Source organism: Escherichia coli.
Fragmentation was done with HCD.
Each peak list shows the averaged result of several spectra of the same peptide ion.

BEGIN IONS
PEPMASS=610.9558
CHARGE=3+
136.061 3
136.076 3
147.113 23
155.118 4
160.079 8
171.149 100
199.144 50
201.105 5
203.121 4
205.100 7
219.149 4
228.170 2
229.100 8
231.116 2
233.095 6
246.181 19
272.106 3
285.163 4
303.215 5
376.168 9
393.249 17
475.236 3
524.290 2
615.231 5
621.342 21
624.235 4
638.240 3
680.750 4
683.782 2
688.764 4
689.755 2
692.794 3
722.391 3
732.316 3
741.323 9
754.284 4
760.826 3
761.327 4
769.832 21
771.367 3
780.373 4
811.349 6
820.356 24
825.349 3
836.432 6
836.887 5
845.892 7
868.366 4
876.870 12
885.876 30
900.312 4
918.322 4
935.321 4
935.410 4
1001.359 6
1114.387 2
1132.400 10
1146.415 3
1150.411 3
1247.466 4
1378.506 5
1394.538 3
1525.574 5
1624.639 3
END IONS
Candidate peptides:
  VVMT[+79.9663]GPSKDNTPMFVK	tentative
  VVMTGPS[+79.9663]KDNTPMFVK	tentative
The site of the modification is ambiguous.
Source protein: Glyceraldehyde-3-phosphate dehydrogenase A (gapA, P0A9B2) | Location: 117-132 | Organism: Escherichia coli
Assigned peaks, assuming the first: 147.113 -> y(1), 171.149 -> a(2), 199.144 -> b(2), 201.105 -> internal PM-CO, 203.121 -> internal VM-CO, 228.170 -> y(2)-H2O, 229.100 -> internal PM, 231.116 -> internal VM, 246.181 -> y(2), 376.168 -> internal PMF, 393.249 -> y(3), 475.236 -> internal PMFV, 524.290 -> y(4), 621.342 -> y(5), 722.391 -> y(6), 836.432 -> y(7)